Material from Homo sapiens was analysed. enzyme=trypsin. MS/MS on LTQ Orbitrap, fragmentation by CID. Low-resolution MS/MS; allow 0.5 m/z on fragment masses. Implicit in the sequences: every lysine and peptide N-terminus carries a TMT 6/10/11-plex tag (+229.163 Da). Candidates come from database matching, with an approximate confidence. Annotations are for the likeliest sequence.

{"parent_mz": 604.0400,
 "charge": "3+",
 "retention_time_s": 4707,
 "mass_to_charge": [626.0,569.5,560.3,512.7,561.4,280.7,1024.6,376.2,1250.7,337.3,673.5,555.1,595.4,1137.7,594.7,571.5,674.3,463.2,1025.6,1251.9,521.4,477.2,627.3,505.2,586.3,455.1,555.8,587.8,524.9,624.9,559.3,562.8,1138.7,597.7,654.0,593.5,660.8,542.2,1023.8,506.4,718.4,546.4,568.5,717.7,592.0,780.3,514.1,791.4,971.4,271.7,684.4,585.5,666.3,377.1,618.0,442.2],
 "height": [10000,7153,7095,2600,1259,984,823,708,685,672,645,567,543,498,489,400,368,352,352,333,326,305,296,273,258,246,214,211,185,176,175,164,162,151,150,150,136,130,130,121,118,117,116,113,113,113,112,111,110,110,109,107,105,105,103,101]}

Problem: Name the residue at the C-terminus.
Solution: Lysine (K)

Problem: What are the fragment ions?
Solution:
376.2,y1 +K
463.2,y2 +S
560.3,y3 +P
280.7,y3^2+
673.5,y4 +L
337.3,y4^2+
455.1,b6^2+
1024.6,b7 +D
512.7,b7^2+
1137.7,b8 +I
569.5,b8^2+
1250.7,b9 +L
626.0,b9^2+
377.1,y1 isotope
561.4,y3 isotope
1025.6,b7 isotope
1138.7,b8 isotope

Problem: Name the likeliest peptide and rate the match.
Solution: IQVPIEDILPSK - 99%